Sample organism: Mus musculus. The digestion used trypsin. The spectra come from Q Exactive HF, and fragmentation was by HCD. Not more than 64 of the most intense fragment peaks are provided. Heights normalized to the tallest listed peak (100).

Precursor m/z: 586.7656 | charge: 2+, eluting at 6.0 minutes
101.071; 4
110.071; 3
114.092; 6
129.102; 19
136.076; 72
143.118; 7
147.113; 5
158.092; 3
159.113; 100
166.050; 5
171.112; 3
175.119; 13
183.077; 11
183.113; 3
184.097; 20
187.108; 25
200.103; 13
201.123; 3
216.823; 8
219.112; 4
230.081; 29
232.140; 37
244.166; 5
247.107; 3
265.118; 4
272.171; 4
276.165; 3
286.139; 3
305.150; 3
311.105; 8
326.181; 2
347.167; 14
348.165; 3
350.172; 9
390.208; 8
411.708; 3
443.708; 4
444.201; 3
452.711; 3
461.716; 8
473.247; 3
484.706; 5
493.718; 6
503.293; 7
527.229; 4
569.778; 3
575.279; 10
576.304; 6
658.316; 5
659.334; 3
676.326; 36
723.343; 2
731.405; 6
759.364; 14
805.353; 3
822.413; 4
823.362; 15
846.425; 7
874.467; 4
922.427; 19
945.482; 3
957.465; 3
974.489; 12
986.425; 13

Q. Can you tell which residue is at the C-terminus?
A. Arginine (R).

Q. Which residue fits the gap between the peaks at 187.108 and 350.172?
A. The gap amounts to 163.064; the matching residue is tyrosine (Y) at residue mass 163.063.

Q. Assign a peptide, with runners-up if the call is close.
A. SVYM(ox)TK(succ)DGR
Reliability: 90%
Alternatives: none in contention

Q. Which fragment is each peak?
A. 159.113 = a2, 136.076 = imm. Y, 232.140 = y2, 676.326 = y5, 187.108 = b2, 922.427 = y7-CH4SO, 823.362 = y6, 347.167 = y3, 759.364 = y6-CH4SO, 175.119 = y1, 986.425 = y7, 575.279 = y4, 350.172 = b3, 311.105 = int. YM(ox), 461.716 = y7-CH4SO(2+), 493.718 = y7(2+), 658.316 = y5-H2O, 484.706 = y7-H2O(2+), 805.353 = y6-H2O, 158.092 = y1-NH3

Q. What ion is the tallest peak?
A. Ion: a2. m/z: 159.113. Corresponds to the first 2 residues (SV), charge 1+, minus CO.

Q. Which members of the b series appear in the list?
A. b2 and b3.